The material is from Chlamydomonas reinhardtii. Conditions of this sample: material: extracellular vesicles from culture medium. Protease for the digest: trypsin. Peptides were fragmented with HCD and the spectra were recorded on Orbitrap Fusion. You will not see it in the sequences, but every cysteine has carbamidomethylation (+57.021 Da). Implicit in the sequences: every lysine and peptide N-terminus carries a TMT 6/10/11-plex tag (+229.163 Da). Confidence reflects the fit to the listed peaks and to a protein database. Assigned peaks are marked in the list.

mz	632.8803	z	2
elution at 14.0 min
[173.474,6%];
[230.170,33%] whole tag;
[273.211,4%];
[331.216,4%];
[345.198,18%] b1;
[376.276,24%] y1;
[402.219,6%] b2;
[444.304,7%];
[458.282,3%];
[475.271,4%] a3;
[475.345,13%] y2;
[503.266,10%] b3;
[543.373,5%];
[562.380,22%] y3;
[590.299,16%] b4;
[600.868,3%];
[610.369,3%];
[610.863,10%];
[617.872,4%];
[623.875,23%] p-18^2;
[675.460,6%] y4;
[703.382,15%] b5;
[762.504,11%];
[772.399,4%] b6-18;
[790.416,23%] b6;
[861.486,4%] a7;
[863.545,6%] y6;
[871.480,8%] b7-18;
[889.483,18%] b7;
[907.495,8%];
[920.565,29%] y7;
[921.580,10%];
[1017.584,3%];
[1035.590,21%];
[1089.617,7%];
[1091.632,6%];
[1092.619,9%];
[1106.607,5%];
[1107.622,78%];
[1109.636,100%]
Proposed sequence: DGTSLSVK 99%
Modifications: only the fixed ones
Elemental formula: C49[13C]8H99N11[15N]2O18
Backbone bonds with an ion: 7 of 7
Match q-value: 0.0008
Protein match: FAS1 domain-containing protein (CHLRE_12g492700v5, A0A2K3D1W1)
Order taken from the database: none